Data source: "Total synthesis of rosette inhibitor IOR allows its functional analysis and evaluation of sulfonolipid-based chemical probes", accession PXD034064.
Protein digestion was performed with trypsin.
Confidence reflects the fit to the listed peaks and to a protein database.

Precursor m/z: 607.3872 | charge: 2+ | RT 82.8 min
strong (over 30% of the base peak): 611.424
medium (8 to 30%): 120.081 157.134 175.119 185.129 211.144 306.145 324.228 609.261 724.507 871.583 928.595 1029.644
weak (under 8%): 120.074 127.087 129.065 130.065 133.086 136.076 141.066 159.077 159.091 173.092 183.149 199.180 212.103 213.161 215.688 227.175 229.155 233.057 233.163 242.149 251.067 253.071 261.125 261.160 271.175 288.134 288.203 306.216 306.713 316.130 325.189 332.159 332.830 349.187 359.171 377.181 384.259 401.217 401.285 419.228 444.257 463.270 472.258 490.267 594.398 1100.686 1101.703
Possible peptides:
- LATGFIPIILR (0.99)
Elemental formula: C59H100N14O13; Explained intensity: 82%; Cleavages seen: 9 of 10; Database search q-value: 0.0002; Source protein: Kinesin motor domain-containing protein (PTSG_12978, F2UP92)
Fragment annotation: 175.119 -> y1 | 288.203 -> y2 | 401.285 -> y3 | 611.424 -> y5 | 306.216 -> y5++ | 724.507 -> y6 | 871.583 -> y7 | 928.595 -> y8 | 1029.644 -> y9 | 1100.686 -> y10 | 185.129 -> b2 | 490.267 -> b5 | 271.175 -> y2-NH3 | 384.259 -> y3-NH3 | 594.398 -> y5-NH3 | 325.189 -> b4-H2O | 472.258 -> b5-H2O | 157.134 -> a2 | 141.066 -> internal TG-H2O | 159.077 -> internal TG | 173.092 -> internal AT | 183.149 -> internal IP-CO | 199.180 -> internal II-CO | 211.144 -> internal IP | 227.175 -> internal II | 233.163 -> internal FI-CO | 261.160 -> internal FI | 288.134 -> internal TGF-H2O | 306.145 -> internal TGF | 324.228 -> internal IPI | 377.181 -> internal ATGF | 419.228 -> internal TGFI | 120.081 -> imm(F)